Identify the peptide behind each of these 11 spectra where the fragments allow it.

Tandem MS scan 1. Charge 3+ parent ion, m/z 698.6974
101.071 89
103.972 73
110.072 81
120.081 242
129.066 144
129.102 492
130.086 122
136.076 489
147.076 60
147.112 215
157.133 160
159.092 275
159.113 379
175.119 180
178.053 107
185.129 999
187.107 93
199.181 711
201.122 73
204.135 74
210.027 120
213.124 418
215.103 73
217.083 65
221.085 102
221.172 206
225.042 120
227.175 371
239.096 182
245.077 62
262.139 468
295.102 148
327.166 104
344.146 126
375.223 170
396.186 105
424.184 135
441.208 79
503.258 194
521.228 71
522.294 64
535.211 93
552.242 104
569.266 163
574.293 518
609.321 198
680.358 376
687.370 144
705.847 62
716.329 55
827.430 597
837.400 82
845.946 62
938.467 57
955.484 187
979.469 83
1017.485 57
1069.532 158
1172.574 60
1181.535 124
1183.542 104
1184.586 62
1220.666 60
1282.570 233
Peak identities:
| m/z | ion |
|---|---|
| 175.119 | y1+ |
| 503.258 | y4+ |
| 574.293 | y5+ |
| 687.370 | y6+ |
| 979.469 | y8+ |
| 1181.535 | y10+ |
| 1282.570 | y11+ |
| 705.847 | y12++ |
| 227.175 | b2+ |
| 199.181 | a2+ |
| 344.146 | int. VDE |
| 101.071 | Imm-Q |
| 136.076 | Imm-Y |
Top candidate: LLVDELKTSDEYLAEQAR picked at isotope +1 0.99
PTMs: none
Intensity explained: 28%
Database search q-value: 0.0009
Measured neutral mass: 2093.070 Da (M+1 peak)

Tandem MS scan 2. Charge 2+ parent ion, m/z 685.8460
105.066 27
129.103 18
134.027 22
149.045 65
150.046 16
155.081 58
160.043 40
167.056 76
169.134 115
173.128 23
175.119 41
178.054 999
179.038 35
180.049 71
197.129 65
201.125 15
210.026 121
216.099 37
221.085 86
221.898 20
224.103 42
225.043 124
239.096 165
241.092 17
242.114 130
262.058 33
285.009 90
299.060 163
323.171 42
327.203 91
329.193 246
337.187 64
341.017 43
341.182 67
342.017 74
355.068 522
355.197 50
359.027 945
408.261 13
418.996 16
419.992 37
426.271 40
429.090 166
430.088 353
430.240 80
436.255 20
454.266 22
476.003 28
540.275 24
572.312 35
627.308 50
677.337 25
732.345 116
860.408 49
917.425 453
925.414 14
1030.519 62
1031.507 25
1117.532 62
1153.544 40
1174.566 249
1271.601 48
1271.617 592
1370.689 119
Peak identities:
| m/z | ion |
|---|---|
| 175.119 | y1+ |
| 329.193 | y3+ |
| 430.240 | y4+ |
| 732.345 | y6+ |
| 860.408 | y7+ |
| 917.425 | y8+ |
| 1030.519 | y9+ |
| 1117.532 | y10+ |
| 1174.566 | y11+ |
| 1271.617 | y12+ |
| 197.129 | b2+ |
| 341.182 | b4+ |
| 454.266 | b5+ |
| 627.308 | y12-H2O++ |
| 323.171 | b4-H2O+ |
| 436.255 | b5-H2O+ |
| 169.134 | a2+ |
| 426.271 | a5+ |
| 677.337 | p-NH3++ |
| 1370.689 | p+ |
| 224.103 | int. PGS-H2O |
| 242.114 | int. PGS |
| 355.197 | int. PGSI |
| 540.275 | int. PGSIGQ |
Top candidate: VPGSIGQC(pam)QTPGR 0.75 / none of these 0.25
Measured neutral mass: 1369.677 Da

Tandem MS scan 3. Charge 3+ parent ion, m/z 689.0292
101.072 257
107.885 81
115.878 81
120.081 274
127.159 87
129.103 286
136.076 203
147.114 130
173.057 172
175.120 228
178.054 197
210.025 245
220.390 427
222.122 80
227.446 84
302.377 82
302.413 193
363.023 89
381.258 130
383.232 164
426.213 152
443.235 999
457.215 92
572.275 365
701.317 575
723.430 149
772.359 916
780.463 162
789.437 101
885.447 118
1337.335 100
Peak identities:
| m/z | ion |
|---|---|
| 175.120 | y1+ |
| 443.235 | y4+ |
| 222.122 | y4++ |
| 572.275 | y5+ |
| 701.317 | y6+ |
| 772.359 | y7+ |
| 885.447 | y8+ |
| 383.232 | b4+ |
| 723.430 | b7+ |
| 780.463 | b8+ |
| 426.213 | y4-NH3+ |
| 173.057 | int. GD |
| 101.072 | Imm-Q |
Top candidate: TPLAVLQGVGDQLAEEPGNR picked at isotope +1 0.90
PTMs: none
Intensity explained: 60%
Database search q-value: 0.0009
Measured neutral mass: 2064.066 Da (M+1 peak)

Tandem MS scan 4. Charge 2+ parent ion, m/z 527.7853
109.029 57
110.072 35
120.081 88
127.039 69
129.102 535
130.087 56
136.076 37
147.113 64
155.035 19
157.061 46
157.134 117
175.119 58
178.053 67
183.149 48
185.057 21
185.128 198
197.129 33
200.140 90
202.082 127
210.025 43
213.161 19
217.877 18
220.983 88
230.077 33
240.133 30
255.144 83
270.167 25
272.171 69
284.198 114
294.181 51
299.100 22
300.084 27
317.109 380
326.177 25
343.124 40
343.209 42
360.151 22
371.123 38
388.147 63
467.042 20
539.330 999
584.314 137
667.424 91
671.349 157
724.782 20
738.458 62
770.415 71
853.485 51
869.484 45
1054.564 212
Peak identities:
| m/z | ion |
|---|---|
| 175.119 | y1+ |
| 272.171 | y2+ |
| 343.209 | y3+ |
| 539.330 | y5+ |
| 270.167 | y5++ |
| 667.424 | y6+ |
| 738.458 | y7+ |
| 853.485 | y8+ |
| 202.082 | b2+ |
| 317.109 | b3+ |
| 388.147 | b4+ |
| 255.144 | y2-NH3+ |
| 326.177 | y3-NH3+ |
| 185.057 | b2-NH3+ |
| 299.100 | b3-H2O+ |
| 300.084 | b3-NH3+ |
| 371.123 | b4-NH3+ |
| 360.151 | a4+ |
| 1054.564 | p+ |
| 197.129 | int. PV |
| 200.140 | int. AK |
| 230.077 | int. ND |
Top candidate: SNDAKPVAPR 0.99
PTMs: none
Intensity explained: 53%
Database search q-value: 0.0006
Measured neutral mass: 1053.556 Da

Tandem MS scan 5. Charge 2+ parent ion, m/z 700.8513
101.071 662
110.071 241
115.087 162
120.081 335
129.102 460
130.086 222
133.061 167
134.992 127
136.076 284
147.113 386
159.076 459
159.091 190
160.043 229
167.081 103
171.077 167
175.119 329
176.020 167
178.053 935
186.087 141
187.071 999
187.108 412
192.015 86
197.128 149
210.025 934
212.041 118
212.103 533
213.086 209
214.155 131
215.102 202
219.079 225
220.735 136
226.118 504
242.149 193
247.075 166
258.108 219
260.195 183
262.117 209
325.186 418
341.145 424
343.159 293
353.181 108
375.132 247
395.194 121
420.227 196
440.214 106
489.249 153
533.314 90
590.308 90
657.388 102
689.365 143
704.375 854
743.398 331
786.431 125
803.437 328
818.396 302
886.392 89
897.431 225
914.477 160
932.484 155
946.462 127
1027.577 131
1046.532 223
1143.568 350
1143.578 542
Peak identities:
| m/z | ion |
|---|---|
| 147.113 | y1+ |
| 260.195 | y2+ |
| 420.227 | y3+ |
| 533.314 | y4+ |
| 704.375 | y6+ |
| 803.437 | y7+ |
| 932.484 | y8+ |
| 1046.532 | y9+ |
| 1143.578 | y10+ |
| 187.071 | b2+ |
| 258.108 | b3+ |
| 129.102 | y1-H2O+ |
| 130.086 | y1-NH3+ |
| 914.477 | y8-H2O+ |
| 159.076 | a2+ |
| 341.145 | int. PNE |
| 343.159 | int. NEV |
| 440.214 | int. PNEV |
Top candidate: DAAPNEVGNLC(cam)LK 0.90
PTMs: carbamidomethylation on C11
Intensity explained: 35%
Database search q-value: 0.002
Measured neutral mass: 1399.688 Da

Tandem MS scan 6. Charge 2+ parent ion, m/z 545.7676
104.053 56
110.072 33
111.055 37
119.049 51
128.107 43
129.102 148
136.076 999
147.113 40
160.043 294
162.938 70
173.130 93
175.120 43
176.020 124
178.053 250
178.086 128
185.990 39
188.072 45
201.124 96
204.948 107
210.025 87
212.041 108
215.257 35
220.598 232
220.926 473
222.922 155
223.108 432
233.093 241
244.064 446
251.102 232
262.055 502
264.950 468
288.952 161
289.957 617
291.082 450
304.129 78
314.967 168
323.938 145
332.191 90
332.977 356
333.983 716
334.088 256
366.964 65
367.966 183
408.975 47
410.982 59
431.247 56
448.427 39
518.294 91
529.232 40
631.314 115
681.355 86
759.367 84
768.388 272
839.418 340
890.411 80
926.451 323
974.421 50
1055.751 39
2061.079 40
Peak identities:
| m/z | ion |
|---|---|
| 147.113 | y1+ |
| 332.191 | y3+ |
| 518.294 | y5+ |
| 681.355 | y6+ |
| 768.388 | y7+ |
| 839.418 | y8+ |
| 926.451 | y9+ |
| 251.102 | b2+ |
| 129.102 | y1-H2O+ |
| 201.124 | y2-NH3+ |
| 233.093 | b2-H2O+ |
| 304.129 | b3-H2O+ |
| 223.108 | a2+ |
| 136.076 | Imm-Y |
Top candidate: YSASYSVNAK picked at isotope +1 0.99
PTMs: none
Intensity explained: 31%
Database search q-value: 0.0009
Measured neutral mass: 1089.521 Da (M+1 peak)

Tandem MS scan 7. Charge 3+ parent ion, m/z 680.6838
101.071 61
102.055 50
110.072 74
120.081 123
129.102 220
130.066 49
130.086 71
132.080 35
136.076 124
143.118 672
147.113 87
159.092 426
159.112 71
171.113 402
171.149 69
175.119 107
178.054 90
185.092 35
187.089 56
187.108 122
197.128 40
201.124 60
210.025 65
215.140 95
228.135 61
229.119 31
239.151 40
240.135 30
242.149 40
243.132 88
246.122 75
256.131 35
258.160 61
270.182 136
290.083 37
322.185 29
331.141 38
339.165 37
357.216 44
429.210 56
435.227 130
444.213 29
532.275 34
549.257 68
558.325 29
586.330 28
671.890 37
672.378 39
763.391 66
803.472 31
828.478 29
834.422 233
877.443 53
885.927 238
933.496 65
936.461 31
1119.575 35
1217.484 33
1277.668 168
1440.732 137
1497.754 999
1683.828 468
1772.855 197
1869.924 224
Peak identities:
| m/z | ion |
|---|---|
| 147.113 | y1+ |
| 1683.828 | y14+ |
| 885.927 | y15++ |
| 1869.924 | y16+ |
| 171.113 | b2+ |
| 270.182 | b3+ |
| 357.216 | b4+ |
| 129.102 | y1-H2O+ |
| 130.086 | y1-NH3+ |
| 143.118 | a2+ |
| 101.071 | Imm-Q |
| 102.055 | Imm-E |
| 110.072 | Imm-H |
| 159.092 | Imm-W |
Top candidate: LGVSQWADEH(cam)SVRRAGSK 0.25 / LGVSQWADE(cam)HSVRRAGSK 0.10 / LGVSQWAD(cam)EHSVRRAGSK 0.05 / none of these 0.60
Measured neutral mass: 2039.030 Da

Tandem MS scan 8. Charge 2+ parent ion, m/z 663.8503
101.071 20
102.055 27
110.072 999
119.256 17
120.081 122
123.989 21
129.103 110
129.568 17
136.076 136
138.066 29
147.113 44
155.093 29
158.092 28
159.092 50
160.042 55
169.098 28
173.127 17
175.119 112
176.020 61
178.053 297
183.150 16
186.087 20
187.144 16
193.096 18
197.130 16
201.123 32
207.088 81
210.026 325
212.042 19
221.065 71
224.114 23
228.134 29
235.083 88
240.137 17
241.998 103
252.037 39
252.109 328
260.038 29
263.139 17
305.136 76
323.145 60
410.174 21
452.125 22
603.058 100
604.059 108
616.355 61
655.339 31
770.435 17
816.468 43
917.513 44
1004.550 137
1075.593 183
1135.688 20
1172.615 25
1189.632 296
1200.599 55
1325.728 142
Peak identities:
| m/z | ion |
|---|---|
| 175.119 | y1+ |
| 616.355 | y5+ |
| 816.468 | y7+ |
| 917.513 | y8+ |
| 1004.550 | y9+ |
| 1075.593 | y10+ |
| 1189.632 | y11+ |
| 252.109 | b2+ |
| 323.145 | b3+ |
| 410.174 | b4+ |
| 158.092 | y1-NH3+ |
| 1172.615 | y11-NH3+ |
| 235.083 | b2-NH3+ |
| 305.136 | b3-H2O+ |
| 224.114 | a2+ |
| 655.339 | p-NH3++ |
| 173.127 | int. SL-CO |
| 186.087 | int. NA |
| 201.123 | int. SL |
| 110.072 | Imm-H |
| 159.092 | Imm-W |
Top candidate: HNASTSLAALWR 0.99
PTMs: none
Intensity explained: 54%
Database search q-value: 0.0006
Measured neutral mass: 1325.686 Da

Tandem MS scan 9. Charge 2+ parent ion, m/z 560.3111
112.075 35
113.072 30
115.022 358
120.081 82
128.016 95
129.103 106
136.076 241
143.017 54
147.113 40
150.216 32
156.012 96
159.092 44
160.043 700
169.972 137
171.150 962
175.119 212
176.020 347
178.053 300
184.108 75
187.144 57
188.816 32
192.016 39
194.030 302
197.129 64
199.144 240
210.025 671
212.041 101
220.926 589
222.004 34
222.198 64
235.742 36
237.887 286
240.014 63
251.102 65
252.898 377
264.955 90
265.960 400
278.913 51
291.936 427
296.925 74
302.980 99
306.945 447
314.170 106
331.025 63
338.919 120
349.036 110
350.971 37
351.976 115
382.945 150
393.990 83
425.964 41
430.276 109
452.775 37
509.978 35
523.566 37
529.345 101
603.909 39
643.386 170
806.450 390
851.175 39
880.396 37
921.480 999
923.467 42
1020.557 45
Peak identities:
| m/z | ion |
|---|---|
| 175.119 | y1+ |
| 430.276 | y3+ |
| 529.345 | y4+ |
| 643.386 | y5+ |
| 806.450 | y6+ |
| 921.480 | y7+ |
| 1020.557 | y8+ |
| 199.144 | b2+ |
| 314.170 | b3+ |
| 171.150 | a2+ |
| 136.076 | Imm-Y |
Top candidate: VVDYNVK(fo)VR 0.90
PTMs: formylation on K7
Intensity explained: 31%
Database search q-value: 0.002
Measured neutral mass: 1118.608 Da

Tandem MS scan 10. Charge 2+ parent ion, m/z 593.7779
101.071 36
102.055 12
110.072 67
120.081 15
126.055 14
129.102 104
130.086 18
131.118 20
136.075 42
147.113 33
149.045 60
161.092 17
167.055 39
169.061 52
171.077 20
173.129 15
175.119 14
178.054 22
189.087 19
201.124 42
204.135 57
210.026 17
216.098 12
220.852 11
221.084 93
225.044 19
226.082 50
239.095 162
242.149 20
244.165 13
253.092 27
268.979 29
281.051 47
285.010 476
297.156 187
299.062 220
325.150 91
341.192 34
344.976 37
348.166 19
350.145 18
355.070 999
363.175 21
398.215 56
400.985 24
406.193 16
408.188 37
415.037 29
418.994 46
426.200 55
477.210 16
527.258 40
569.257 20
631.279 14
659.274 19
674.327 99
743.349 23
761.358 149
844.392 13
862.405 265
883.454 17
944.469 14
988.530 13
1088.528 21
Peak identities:
| m/z | ion |
|---|---|
| 147.113 | y1+ |
| 204.135 | y2+ |
| 341.192 | y3+ |
| 398.215 | y4+ |
| 527.258 | y5+ |
| 674.327 | y6+ |
| 761.358 | y7+ |
| 862.405 | y8+ |
| 169.061 | b2+ |
| 226.082 | b3+ |
| 325.150 | b4+ |
| 426.200 | b5+ |
| 129.102 | y1-H2O+ |
| 130.086 | y1-NH3+ |
| 743.349 | y7-H2O+ |
| 844.392 | y8-H2O+ |
| 408.188 | b5-H2O+ |
| 297.156 | a4+ |
| 102.055 | Imm-E |
| 110.072 | Imm-H |
| 120.081 | Imm-F |
Top candidate: AN(-nh3)GVTSFEGHGK 0.75 / none of these 0.25
Measured neutral mass: 1185.541 Da

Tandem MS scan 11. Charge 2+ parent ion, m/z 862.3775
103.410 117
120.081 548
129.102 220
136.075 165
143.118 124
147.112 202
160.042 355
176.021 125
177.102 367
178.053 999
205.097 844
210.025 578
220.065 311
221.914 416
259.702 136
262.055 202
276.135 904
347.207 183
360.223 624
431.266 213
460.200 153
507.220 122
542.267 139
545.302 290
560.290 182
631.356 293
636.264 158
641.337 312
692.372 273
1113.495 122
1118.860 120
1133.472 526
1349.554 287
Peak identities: none
Top candidate: unassigned
Measured neutral mass: 1722.740 Da

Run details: Protease for the digest: trypsin. Which instrument? Orbitrap Fusion. The peak lists were processed by MaxQuant, which moves fragments of known charge to their 1+ m/z.